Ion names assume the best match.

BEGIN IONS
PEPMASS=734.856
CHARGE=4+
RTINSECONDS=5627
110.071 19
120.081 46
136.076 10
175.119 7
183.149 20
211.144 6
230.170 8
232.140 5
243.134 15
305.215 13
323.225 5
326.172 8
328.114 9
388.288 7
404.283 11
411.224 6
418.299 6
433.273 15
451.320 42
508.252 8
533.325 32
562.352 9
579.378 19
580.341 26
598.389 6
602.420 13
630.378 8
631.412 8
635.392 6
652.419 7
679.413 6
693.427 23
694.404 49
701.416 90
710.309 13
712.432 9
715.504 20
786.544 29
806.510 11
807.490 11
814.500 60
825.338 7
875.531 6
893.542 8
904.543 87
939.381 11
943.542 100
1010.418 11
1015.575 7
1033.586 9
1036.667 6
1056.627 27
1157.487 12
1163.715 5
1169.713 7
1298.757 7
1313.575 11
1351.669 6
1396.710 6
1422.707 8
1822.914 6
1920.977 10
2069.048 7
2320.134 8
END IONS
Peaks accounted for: 175.119 y1, 232.140 y2, 508.252 y4, 710.309 y6, 825.338 y7, 939.381 y8, 1010.418 y9, 1157.487 y10, 1313.575 y12, 433.273 b1, 580.341 b2, 693.427 b3, 806.510 b4, 893.542 b5, 1396.710 b9, 875.531 b5-H2O, 120.081 imm. F, 305.215 tag ion
Match: (tmtpro)-QFLISMENEQVGVFANDSDFEGR
P(correct): 99%
Modified residues: a TMTpro tag on the N-terminus
Protein match: A-kinase anchor protein 5 (Akap5, P24587)
Observed mass: 2935.395 Da

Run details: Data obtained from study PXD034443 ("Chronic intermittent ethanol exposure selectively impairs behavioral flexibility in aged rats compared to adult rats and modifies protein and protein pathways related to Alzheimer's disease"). The sample was taken from Rattus norvegicus. Recorded for this sample: material: hippocampus; time: young adult (8 weeks old at start); tmt mix: ethanol gavage and water gavage rats; fraction: 22. enzyme=trypsin. Instrument used: Q Exactive HF.